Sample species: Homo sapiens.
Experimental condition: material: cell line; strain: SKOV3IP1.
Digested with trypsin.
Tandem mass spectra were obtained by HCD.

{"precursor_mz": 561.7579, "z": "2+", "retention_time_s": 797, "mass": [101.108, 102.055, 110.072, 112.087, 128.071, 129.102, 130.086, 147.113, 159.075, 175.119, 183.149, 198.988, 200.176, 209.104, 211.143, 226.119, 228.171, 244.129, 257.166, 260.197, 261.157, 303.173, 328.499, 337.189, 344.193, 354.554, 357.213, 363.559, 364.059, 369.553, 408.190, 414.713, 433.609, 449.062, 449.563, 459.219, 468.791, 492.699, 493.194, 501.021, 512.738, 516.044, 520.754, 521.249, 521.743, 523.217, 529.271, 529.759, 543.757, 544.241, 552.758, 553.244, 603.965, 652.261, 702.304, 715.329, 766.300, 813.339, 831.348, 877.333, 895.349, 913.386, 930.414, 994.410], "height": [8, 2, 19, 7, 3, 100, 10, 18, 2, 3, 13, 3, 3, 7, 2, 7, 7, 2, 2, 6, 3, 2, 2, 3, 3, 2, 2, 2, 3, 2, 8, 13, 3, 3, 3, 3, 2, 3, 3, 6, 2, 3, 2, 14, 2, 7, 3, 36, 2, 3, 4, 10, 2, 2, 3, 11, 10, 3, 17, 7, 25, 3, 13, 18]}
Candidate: KVENEDM(ox)NK
Posterior probability: 99%
Mods: oxidation on M7
Formula: C44H75N13O19S
Monoisotopic mass: 1121.5023 Da
Mass error: -0.9 ppm
Share of listed intensity explained: 67%
Cleavages seen: 8 of 8
Protein: Septin-2 (SEPTIN2, Q15019)
Residues: 310-318
Organism: Homo sapiens
Assigned peaks: y1-H2O (129.102); precursor-CH4SO++ (529.759); y7 (895.349); y1 (147.113); y8 (994.410); y7-CH4SO (831.348); y8-CH4SO (930.414); b6 (715.329); y1-NH3 (130.086); precursor-NH3++ (553.244); y6 (766.300); y3 (408.190); a1 (101.108); b2 (228.171); y7-H2O (877.333); y4 (523.217); precursor-H2O++ (552.758); a2 (200.176); y6-CH4SO (702.304); y2 (261.157); y4-CH4SO (459.219); y3-CH4SO (344.193); b3 (357.213); y5 (652.261); imm. E (102.055); b2-NH3 (211.143); y2-NH3 (244.129)